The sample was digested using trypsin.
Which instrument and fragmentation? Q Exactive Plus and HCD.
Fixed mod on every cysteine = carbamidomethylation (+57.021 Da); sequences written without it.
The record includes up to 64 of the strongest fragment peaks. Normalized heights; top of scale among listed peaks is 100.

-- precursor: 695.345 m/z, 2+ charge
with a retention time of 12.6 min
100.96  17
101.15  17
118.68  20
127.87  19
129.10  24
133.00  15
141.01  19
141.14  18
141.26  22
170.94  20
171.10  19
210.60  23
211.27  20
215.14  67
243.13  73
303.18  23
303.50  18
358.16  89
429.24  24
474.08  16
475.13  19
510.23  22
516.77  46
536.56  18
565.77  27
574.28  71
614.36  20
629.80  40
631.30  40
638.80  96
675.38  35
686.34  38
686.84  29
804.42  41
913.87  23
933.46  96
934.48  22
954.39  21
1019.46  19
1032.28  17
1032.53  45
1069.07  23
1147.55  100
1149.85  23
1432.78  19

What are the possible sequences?
IEDVEEDKERK
Estimated confidence: almost certain, 99%

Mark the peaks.
1147.55 = y9, 638.80 = y10++, 933.46 = y7, 358.16 = b3, 243.13 = b2, 574.28 = y9++, 215.14 = a2, 516.77 = y8++, 1032.53 = y8, 804.42 = y6, 629.80 = y10-H2O++, 686.34 = parent-H2O++, 675.38 = y5, 686.84 = parent-NH3++, 565.77 = y9-NH3++, 129.10 = y1-H2O

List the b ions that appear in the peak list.
b2 and b3.

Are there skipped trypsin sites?
After K8 and R10; 2 in total.